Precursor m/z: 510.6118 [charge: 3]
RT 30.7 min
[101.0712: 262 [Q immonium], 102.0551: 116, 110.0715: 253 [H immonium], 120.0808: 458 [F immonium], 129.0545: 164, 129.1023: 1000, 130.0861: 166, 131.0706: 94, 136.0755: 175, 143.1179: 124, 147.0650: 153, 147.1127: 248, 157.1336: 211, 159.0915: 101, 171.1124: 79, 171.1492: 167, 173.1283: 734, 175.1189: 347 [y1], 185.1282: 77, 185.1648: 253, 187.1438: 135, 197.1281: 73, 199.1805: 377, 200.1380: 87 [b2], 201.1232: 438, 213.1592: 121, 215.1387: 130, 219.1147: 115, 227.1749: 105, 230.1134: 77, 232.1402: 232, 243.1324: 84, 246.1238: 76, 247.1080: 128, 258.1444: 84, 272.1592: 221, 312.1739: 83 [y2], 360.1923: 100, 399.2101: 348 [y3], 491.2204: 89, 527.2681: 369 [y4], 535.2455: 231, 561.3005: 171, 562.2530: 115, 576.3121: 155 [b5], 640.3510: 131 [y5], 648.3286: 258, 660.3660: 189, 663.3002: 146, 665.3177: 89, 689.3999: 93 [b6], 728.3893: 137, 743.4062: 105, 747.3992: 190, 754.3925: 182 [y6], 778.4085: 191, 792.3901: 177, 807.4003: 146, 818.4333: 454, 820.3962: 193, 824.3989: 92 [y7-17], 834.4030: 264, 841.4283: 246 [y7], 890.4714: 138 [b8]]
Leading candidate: KAFTQLSNLQSHR, almost certain
Modified residues: none; Chemical formula: C66H108N22O20; Theoretical neutral mass: 1528.8110 Da; Matched intensity: 25%; Cleavages seen: 9 of 12; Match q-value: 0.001; Protein: Zinc finger protein 384 (ZNF384, Q8TF68); Neutral mass: 1528.814 Da

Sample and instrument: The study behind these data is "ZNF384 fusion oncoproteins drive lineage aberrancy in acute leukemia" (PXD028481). Species sampled: Homo sapiens. Digestion protease: trypsin. Recorded with HCD fragmentation (instrument: Q Exactive).